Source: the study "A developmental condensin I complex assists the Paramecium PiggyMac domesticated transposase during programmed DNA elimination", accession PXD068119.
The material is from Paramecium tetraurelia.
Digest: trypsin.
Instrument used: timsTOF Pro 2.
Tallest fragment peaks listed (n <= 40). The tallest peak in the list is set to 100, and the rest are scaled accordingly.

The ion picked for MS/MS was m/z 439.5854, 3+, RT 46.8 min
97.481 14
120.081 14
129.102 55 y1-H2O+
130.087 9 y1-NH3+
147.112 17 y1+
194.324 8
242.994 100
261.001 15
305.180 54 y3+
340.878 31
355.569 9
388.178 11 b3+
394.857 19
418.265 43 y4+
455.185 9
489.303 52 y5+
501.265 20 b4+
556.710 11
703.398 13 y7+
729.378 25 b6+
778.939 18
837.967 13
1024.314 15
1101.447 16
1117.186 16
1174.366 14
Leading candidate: SD(+57.02)KIIDVALGTK [long shot]; alternatively (+57.02)-SDKIIDVALGTK [long shot]
Observed mass: 1315.734 Da